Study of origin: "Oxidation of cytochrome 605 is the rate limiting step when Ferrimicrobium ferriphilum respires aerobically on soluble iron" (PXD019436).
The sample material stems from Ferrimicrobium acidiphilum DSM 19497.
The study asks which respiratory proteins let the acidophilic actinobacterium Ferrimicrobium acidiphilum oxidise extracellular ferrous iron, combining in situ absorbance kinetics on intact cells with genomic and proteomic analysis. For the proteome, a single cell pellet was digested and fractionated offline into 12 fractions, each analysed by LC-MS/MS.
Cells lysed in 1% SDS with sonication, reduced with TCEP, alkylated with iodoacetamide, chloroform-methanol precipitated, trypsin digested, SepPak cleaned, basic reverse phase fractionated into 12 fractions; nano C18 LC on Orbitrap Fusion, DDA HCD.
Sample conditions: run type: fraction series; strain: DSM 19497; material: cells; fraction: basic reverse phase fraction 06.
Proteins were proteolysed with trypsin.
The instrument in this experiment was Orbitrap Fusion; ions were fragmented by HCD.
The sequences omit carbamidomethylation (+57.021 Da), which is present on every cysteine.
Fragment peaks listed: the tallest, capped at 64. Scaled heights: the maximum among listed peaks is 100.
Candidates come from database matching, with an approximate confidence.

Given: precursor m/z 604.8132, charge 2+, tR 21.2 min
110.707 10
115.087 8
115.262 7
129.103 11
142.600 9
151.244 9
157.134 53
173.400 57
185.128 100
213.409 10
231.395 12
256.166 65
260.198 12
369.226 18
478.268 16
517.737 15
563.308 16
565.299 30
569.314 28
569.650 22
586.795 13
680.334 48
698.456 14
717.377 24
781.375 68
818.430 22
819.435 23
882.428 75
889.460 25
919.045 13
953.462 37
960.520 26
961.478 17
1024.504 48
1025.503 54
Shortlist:
#1 LAAATTN(+0.98)SAM(+15.99)IK (0.99)
Molecular formula: C50H89N13O19S
Error: +0.0 ppm
Explained intensity: 70%
Bonds covered: 8 of 11
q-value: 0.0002
Protein match: Oligopeptide-binding protein AppA (appA2, A0A0D8FSY8)
Location: 491-502
Neutral mass: 1207.612 Da
Residues whose order the peaks leave open: L1-A2, A9-M10, I11-K12
Peak annotations: y1-H2O+ = 129.103 | a2+ = 157.134 | b2+ = 185.128 | b3+ = 256.166 | y2+ = 260.198 | y4+ = 478.268 | y5+ = 565.299 | y6+ = 680.334 | y7-CH4SO+ = 717.377 | y7+ = 781.375 | y8-CH4SO+ = 818.430 | y8-CH4SO+ 13C = 819.435 | y8+ = 882.428 | y9-CH4SO+ = 889.460 | y9+ = 953.462 | y10+ = 1024.504 | y10+ 13C = 1025.503